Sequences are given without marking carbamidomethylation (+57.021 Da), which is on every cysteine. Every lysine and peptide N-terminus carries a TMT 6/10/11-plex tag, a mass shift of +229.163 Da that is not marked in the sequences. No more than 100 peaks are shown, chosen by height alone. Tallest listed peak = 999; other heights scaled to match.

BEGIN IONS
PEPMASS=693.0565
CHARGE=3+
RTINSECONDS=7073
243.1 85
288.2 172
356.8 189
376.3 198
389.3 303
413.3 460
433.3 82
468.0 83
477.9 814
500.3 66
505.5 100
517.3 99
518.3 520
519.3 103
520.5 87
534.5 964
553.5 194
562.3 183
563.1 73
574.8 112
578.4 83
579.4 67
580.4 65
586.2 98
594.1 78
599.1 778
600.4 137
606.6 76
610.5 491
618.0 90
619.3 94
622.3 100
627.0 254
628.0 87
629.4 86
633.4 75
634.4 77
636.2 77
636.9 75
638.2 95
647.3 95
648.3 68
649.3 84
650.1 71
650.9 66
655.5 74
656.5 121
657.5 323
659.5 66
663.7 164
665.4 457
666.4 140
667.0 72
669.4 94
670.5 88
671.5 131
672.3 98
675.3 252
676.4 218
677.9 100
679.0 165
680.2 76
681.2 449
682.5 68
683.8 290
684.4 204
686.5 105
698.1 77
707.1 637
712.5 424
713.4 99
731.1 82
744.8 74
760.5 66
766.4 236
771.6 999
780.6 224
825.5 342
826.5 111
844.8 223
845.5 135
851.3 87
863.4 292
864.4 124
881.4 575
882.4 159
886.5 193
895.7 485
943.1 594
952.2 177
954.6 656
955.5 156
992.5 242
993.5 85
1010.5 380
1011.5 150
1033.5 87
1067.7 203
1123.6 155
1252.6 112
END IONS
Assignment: IQQIIEIEDTFETLR
Conf.: high
Other contenders: n/a
PTMs: only the fixed ones
Chemical formula: C90[13C]4H154N21[15N]O30
Precursor error: +8.2 ppm
Backbone bonds with an ion: 11 of 14
Protein's organism: Homo sapiens
Neutral mass: 2076.148 Da
Cleavage: one end was not made by the enzyme
Fragment matches:
- y2, 288.2
- y3, 389.3
- b6^2, 477.9
- y4-H2O, 500.3
- y4, 518.3
- y4+i, 519.3
- b7^2, 534.5
- y9^2, 562.3
- b8^2, 599.1
- y10^2, 627.0
- y5-H2O or b9-H2O^2, 647.3
- b9^2, 656.5
- y5, 665.4
- y5+i, 666.4
- a4, 684.4
- b10-H2O^2, 698.1
- b10^2, 707.1
- b4, 712.5
- b4+i, 713.4
- y6, 766.4
- b11-H2O^2, 771.6
- b11^2, 780.6
- b5, 825.5
- b5+i, 826.5
- y7, 881.4
- y7+i, 882.4
- b13-H2O^2, 886.5
- b13^2, 895.7
- b14-H2O^2, 943.1
- b14^2, 952.2
- b6, 954.6
- b6+i, 955.5
- y8, 1010.5
- y8+i, 1011.5
- b7, 1067.7
- y9, 1123.6
- y10, 1252.6

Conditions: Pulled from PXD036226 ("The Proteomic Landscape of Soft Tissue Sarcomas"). Sample source (organism): Homo sapiens. The sample: material: formalin-fixed paraffin-embedded tumour tissue; clinical group: soft tissue sarcoma; mixed: 10 sarcoma patient samples plus pooled reference; fraction: high-pH fraction 04. Protease for the digest: trypsin. For these measurements the instrument was Orbitrap Fusion Lumos and fragmentation was done by CID. Fragment masses are of low resolution, good to about 0.5 m/z.